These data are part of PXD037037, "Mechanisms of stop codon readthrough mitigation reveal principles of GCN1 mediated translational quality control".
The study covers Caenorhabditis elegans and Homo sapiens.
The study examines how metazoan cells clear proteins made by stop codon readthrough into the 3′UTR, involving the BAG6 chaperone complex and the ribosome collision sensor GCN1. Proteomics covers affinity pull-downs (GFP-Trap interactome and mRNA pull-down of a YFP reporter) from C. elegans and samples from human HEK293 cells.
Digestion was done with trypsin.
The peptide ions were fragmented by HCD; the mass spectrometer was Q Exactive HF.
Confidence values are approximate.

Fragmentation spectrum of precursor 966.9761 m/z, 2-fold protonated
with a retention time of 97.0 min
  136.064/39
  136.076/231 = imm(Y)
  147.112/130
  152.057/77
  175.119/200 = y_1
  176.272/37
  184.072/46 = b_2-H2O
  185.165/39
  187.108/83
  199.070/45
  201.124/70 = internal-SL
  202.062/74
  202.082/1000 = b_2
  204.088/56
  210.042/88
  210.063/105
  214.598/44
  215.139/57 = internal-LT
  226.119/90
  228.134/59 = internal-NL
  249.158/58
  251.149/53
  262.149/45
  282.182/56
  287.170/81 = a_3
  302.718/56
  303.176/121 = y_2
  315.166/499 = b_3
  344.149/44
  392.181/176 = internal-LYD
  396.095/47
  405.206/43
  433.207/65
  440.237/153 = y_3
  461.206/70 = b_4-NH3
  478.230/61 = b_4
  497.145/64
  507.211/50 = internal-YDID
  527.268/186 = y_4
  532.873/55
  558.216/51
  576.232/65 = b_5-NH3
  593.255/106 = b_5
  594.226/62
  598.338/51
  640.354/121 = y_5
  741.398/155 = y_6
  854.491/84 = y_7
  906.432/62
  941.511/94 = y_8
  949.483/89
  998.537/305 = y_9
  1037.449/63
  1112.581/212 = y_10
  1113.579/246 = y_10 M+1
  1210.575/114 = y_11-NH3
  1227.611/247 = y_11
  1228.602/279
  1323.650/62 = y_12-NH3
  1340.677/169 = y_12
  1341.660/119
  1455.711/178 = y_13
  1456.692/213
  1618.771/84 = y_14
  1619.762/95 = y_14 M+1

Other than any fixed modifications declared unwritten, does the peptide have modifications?
Nope.

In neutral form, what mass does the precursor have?
Evaluating 2 × (m/z − 1.00728) gives 1931.938 Da.

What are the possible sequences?
- SNLYDIDNGSLTLSHQR (almost certain)

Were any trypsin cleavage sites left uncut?
Missed sites: 0.

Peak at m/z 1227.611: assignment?
m/z 1227.611, ion y_11, the last 11 residues (DNGSLTLSHQR), charge 1+.

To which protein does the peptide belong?
UTP--glucose-1-phosphate uridylyltransferase (rml-1, Q9XUS5, Caenorhabditis elegans), residues 420 to 436.

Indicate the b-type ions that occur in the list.
b2, b3, b4 and b5.